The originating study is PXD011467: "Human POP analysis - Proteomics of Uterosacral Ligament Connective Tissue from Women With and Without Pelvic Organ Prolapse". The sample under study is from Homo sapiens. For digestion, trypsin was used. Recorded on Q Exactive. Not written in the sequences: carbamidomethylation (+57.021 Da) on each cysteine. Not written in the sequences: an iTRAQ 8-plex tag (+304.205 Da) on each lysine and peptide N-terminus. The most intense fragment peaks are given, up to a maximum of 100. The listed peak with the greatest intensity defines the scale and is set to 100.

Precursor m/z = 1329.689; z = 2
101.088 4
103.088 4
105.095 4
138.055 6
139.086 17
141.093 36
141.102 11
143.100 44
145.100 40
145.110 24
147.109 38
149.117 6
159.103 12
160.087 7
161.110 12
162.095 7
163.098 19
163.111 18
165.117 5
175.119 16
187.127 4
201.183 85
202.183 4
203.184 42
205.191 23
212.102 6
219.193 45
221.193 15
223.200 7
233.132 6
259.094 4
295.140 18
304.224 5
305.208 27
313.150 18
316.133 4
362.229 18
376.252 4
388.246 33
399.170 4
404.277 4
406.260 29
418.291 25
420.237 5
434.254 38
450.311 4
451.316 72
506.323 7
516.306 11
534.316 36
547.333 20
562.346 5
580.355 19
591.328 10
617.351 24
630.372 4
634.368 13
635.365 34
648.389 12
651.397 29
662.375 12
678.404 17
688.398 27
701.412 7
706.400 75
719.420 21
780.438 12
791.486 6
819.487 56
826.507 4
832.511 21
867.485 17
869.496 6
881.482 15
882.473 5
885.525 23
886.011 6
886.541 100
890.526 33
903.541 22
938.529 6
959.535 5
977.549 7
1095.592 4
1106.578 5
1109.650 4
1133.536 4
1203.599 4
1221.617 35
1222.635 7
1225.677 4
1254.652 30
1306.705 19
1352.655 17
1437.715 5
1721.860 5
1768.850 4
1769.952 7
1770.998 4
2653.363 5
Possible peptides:
  TQTAIASEDMPNTLTEAEK	almost certain, 99%
Explained intensity: 38%
Cleavages seen: 15 of 18
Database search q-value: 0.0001
Protein match: Spectrin beta chain, non-erythrocytic 1 (SPTBN1, Q01082)
Protein positions: 1081-1099
Species: Homo sapiens
Fragment assignments:
295.14,int. PNT-H2O
305.21,tag ion
313.15,int. PNT
406.26,b1
451.32,y1
506.32,a2
516.31,b2-H2O
534.32,b2
562.35,y2-H2O
580.36,y2
617.35,b3-H2O
634.37,y3-NH3
635.37,b3
651.40,y3
678.40,a4
688.40,b4-H2O
706.40,b4
780.44,y4
791.49,a5
819.49,b5
881.48,y5
890.53,b6
959.54,b7-H2O
977.55,b7
1106.58,b8
1203.60,b9-H2O
1221.62,b9
1306.71,y9
1352.66,b10
1768.85,y13